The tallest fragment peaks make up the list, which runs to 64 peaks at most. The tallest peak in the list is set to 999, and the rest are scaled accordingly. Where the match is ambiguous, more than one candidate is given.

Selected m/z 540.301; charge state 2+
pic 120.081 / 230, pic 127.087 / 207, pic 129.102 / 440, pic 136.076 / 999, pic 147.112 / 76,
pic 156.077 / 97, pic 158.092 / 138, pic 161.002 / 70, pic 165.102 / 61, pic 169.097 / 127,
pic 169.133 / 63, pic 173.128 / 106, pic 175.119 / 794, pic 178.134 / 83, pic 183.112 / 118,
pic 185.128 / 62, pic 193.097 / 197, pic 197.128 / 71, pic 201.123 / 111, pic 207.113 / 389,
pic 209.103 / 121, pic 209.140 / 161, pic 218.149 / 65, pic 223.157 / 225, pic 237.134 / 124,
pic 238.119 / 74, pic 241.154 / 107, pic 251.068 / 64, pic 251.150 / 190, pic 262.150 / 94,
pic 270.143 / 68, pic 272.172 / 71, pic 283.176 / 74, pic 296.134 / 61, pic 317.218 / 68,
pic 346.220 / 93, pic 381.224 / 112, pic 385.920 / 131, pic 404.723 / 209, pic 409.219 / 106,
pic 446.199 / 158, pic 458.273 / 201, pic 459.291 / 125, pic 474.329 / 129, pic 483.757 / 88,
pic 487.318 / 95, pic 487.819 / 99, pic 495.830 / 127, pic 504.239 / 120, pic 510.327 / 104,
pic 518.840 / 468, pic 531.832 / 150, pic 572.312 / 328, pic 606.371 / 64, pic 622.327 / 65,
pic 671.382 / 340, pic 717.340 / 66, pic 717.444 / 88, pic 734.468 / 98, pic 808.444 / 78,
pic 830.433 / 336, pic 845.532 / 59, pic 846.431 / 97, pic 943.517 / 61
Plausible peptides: {"ISAHVNPVSR": "99%"}
PTMs: none | Formula: C46H78N16O14 | Calculated mass: 1078.5883 Da | Share of listed intensity explained: 29% | Cleavages seen: 8 of 9 | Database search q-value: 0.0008 | From protein: Small-subunit processome Utp12 domain-containing protein (PTSG_13095, F2UPW9) | Protein positions: 205-214 | Neutral mass: 1078.587 Da | Order taken from the database: P7-V8
Assignments: y1-NH3 (158.092) | a2 (173.128) | y1 (175.119) | b2-H2O (183.112) | b2 (201.123) | y2 (262.150) | SAH internal (296.134) | a4 (381.224) | y7^2 (404.723) | b4 (409.219) | y4 (458.273) | y9^2 (483.757) | y5 (572.312) | b6 (622.327) | y6 (671.382) | y7 (808.444)

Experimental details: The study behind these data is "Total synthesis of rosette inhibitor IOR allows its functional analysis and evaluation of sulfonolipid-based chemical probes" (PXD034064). The protease used was trypsin.